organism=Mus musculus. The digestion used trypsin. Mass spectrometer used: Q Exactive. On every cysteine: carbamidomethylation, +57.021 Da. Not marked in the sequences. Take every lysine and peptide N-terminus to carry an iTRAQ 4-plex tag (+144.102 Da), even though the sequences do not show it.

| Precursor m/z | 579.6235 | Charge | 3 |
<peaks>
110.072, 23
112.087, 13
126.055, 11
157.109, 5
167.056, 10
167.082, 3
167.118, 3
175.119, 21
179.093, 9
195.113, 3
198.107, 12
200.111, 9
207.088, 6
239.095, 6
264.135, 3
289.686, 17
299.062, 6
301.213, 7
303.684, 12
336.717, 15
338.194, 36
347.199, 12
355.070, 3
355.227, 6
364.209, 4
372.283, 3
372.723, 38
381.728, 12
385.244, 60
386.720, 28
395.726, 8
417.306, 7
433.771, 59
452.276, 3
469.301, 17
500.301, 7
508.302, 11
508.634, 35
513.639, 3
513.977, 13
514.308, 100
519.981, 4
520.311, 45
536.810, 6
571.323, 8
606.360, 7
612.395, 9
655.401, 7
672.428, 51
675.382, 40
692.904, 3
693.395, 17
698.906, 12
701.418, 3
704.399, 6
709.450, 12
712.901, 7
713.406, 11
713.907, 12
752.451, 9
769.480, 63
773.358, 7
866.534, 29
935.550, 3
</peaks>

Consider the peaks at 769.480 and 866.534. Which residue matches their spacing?
Between the peaks lies a gap of 97.054, matching proline (P), for which the residue mass is 97.053.

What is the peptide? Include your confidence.
RVS[Phospho]HS[Phospho]PPPKQR
Reliability: 0.99

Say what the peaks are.
* 110.072 = imm H
* 112.087 = imm R-NH3
* 157.109 = y1-H2O
* 175.119 = y1
* 301.213 = b1
* 303.684 = b4-H3PO4++
* 336.717 = y4++
* 372.283 = a2
* 385.244 = y5++
* 433.771 = y6++
* 469.301 = b3-H3PO4
* 536.810 = y8-H3PO4++
* 606.360 = b4-H3PO4
* 655.401 = y4-NH3
* 672.428 = y4
* 752.451 = y5-NH3
* 769.480 = y5
* 773.358 = b5-H3PO4
* 866.534 = y6
* 935.550 = y7-H3PO4

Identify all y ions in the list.
y1, y4, y5 and y6.